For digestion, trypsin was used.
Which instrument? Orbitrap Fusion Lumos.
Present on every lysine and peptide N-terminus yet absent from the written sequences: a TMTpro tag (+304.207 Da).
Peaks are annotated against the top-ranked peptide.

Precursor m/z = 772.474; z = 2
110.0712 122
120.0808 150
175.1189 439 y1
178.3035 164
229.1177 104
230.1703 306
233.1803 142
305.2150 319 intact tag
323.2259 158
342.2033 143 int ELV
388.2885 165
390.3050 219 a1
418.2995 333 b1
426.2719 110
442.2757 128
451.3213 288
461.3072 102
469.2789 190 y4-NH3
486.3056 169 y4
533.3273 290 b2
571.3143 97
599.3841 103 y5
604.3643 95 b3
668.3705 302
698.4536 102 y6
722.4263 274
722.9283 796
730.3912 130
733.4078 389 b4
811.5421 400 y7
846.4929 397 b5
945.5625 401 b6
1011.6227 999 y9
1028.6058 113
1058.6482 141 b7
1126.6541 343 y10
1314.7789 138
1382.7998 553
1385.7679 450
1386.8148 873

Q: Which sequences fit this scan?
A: IDAELVLPTIR [almost certain]

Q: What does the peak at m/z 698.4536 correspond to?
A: m/z 698.4536 corresponds to y6, i.e. the last 6 residues (VLPTIR), charge 1+.

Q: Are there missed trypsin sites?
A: No missed sites.

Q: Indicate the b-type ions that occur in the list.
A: b1, b2, b3, b4, b5, b6 and b7.